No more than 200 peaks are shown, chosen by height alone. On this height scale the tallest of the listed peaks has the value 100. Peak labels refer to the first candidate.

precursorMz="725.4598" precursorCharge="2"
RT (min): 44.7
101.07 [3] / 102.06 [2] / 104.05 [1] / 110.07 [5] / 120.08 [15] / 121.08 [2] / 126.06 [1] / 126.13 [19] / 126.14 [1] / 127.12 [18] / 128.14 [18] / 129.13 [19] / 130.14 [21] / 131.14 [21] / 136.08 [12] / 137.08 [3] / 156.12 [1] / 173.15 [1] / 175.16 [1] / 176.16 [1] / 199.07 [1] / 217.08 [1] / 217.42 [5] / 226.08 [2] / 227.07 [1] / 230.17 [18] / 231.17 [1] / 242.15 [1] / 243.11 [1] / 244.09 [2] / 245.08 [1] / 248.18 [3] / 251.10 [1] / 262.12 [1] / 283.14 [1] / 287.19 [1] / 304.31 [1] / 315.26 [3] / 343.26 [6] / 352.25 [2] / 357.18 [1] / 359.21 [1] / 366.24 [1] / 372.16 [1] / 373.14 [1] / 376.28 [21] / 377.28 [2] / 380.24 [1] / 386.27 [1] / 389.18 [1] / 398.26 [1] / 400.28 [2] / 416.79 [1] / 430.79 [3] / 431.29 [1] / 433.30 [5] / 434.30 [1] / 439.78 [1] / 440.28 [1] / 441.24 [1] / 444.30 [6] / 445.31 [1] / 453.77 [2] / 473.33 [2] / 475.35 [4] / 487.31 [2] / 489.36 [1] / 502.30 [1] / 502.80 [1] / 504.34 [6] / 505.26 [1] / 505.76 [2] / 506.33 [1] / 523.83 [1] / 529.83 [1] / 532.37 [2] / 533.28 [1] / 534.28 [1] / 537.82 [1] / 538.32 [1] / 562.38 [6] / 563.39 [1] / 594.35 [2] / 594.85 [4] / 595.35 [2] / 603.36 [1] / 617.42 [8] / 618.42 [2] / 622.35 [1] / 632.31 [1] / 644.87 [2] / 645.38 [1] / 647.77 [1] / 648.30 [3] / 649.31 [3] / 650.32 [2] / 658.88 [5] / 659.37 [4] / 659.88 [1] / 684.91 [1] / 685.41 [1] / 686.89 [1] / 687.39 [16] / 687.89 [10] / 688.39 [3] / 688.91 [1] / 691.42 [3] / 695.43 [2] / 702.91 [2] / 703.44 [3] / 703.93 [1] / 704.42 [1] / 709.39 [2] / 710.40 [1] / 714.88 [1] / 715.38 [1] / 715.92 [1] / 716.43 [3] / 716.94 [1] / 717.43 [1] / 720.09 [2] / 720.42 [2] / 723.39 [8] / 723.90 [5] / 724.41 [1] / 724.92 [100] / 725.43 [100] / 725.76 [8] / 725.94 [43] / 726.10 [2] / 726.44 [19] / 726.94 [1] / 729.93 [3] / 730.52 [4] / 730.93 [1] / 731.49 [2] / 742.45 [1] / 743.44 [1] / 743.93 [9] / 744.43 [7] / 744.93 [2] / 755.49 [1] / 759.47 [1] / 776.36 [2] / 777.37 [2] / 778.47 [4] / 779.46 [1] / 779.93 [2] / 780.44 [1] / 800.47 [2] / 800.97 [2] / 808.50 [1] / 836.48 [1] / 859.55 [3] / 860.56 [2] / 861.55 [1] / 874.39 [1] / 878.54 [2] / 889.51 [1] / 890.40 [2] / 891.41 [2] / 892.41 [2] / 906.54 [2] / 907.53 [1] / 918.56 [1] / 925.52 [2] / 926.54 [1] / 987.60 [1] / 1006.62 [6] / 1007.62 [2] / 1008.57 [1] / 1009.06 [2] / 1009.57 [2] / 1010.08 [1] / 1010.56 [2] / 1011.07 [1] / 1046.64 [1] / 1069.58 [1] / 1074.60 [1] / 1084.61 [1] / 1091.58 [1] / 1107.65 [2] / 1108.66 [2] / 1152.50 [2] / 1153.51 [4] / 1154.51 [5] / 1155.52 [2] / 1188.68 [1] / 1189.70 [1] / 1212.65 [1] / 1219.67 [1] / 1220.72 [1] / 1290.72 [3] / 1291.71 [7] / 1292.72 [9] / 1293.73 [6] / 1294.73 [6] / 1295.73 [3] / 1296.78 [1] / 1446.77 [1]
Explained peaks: 376.28: y1 +K(+229.16); 433.30: y2 +G; 532.37: y3 +V; 695.43: y4 +Y; 1006.62: y7 +PTL; 1107.65: y8 +T; 343.26: b1 +(+229.16)-L; 444.30: b2 +T; 755.49: b5 +PTL; 918.56: b6 +Y; 315.26: a1; 716.94: prec-NH3^2; 136.08: immonium Y; 230.17: intact tag; 126.13: tag reporter; 127.12: tag reporter; 128.14: tag reporter; 129.13: tag reporter; 130.14: tag reporter; 131.14: tag reporter; 137.08: immonium Y M+1; 231.17: intact tag M+1; 377.28: y1 M+1; 434.30: y2 M+1; 445.31: b2 M+1; 1007.62: y7 M+1; 1108.66: y8 M+1
Possible peptides:
#1 (+229.16)-LTPTLYVGK(+229.16): 0.99
PTMs: a TMT 6/10/11-plex tag on the N-terminus and a TMT 6/10/11-plex tag on K9
Chemical formula: C63[13C]8H118N12[15N]2O17
Bonds covered: 6 of 8
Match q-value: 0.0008
Organism: Rattus norvegicus
Probably mixed in: (+229.16)-K(+229.16)SSVPTEEGLIQDEFSESVK(+229.16), 4+, precursor 724.90. Ions: 475.35: y2; 562.38: y3; 691.42: y4; 860.56: b4; 925.52: y6

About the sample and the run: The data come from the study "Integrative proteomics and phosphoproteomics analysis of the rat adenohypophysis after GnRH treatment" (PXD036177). The material is from Rattus norvegicus. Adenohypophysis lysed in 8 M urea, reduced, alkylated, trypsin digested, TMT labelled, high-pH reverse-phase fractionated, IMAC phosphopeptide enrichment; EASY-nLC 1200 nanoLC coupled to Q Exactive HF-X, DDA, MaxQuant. The sample: material: adenohypophysis; multiplexed conditions: negative control and GnRH (gonadorelin) treated. Cleavage enzyme: trypsin. The fragments were produced by HCD.